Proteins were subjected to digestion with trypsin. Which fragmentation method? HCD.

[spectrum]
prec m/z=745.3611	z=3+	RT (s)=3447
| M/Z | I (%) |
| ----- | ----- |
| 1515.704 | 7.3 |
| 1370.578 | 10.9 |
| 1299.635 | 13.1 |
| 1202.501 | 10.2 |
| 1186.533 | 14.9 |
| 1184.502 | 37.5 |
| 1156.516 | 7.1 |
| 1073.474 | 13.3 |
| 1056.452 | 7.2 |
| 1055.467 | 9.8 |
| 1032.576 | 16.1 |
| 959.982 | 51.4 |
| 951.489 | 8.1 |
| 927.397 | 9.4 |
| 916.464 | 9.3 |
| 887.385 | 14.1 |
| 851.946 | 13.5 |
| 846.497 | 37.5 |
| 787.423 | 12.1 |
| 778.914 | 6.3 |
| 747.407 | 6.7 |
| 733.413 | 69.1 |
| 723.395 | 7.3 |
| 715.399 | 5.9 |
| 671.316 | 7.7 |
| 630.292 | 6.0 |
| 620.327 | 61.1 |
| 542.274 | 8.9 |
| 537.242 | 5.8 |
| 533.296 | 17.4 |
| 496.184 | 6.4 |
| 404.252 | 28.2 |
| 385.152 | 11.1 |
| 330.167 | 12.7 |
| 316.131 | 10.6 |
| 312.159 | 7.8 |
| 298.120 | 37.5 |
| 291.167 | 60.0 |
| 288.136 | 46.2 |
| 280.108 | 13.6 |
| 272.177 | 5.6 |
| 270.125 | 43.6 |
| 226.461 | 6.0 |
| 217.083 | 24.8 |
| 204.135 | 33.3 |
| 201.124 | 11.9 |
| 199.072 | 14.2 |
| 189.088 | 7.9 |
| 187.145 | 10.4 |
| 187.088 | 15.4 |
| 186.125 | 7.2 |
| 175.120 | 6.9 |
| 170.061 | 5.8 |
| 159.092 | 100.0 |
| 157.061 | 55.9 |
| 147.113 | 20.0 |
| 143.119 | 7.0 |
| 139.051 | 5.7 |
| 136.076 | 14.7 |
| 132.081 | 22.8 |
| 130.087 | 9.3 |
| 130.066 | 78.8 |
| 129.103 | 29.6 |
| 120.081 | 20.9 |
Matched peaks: {"147.11": "y1", "204.14": "y2", "291.17": "y3", "404.25": "y4", "533.30": "y5", "620.33": "y6", "733.41": "y7", "846.50": "y8", "1032.58": "y9", "723.40": "y12²⁺", "787.42": "y13²⁺", "851.95": "y14²⁺", "916.46": "y15²⁺", "959.98": "y16²⁺", "316.13": "b2", "1073.47": "b8", "537.24": "b8²⁺", "129.10": "y1-H2O", "130.09": "y1-NH3", "186.13": "y2-H2O", "715.40": "y7-H2O", "778.91": "y13-NH3²⁺", "298.12": "b2-H2O", "385.15": "b3-H2O", "927.40": "b7-H2O", "1055.47": "b8-H2O", "1056.45": "b8-NH3", "1184.50": "b9-H2O", "1370.58": "b10-H2O", "288.14": "a2", "189.09": "internal-SE-CO", "199.07": "internal-SE-H2O", "201.12": "internal-LS", "217.08": "internal-SE", "312.16": "internal-LSE-H2O", "330.17": "internal-LSE", "542.27": "internal-EQRQ", "159.09": "imm(W)"}
Likeliest peptide: EWSEEQRQEWLLSELSGK (prob. 99%)
Modifications: none | Chemical formula: C98H148N26O34 | Monoisotopic mass: 2233.0651 Da | Precursor error: -1.6 ppm | Precursor neutral mass: 2233.061 Da